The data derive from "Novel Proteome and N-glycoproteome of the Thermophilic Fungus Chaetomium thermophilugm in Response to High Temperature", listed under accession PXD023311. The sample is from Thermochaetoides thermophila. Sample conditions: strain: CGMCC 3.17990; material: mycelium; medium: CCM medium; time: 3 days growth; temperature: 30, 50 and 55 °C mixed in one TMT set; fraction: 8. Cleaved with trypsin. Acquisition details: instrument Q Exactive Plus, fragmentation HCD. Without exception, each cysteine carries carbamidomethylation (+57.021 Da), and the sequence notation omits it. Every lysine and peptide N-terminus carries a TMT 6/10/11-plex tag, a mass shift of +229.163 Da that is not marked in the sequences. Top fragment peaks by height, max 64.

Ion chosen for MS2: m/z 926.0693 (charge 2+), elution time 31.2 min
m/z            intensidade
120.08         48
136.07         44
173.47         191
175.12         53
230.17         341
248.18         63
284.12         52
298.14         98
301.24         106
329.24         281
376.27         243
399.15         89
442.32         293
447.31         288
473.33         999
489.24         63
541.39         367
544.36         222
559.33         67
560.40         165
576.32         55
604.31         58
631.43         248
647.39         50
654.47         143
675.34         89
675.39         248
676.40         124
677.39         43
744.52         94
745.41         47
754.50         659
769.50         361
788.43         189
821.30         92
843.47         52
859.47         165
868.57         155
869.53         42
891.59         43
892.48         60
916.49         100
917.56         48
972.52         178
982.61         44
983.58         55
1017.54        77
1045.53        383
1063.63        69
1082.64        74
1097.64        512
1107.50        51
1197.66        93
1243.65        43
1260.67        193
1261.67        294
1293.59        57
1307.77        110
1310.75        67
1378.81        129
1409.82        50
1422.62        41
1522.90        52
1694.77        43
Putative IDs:
* VIVIDVNDPLAPK (99%)
Chemical formula: C80[13C]8H149N17[15N]2O23 | Share of listed intensity explained: 55% | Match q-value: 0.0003 | Protein match: Inorganic pyrophosphatase (CTHT_0054290, G0SBP3) | Location: 254-266 | Observed mass: 1850.124 Da | Residues the ladder does not order: P9-L10
Fragment ions: y1 376.27, y2 473.33, y3 544.36, y5 754.50, y6 869.53, y8 1082.64, y9 1197.66, y10 1310.75, y11 1409.82, y12 1522.90, b1 329.24, b2 442.32, b3 541.39, b4 654.47, b5 769.50, b6 868.57, b7 982.61, b8 1097.64, b10 1307.77, b11 1378.81, a1 301.24, p-NH3++ 917.56, intact tag 230.17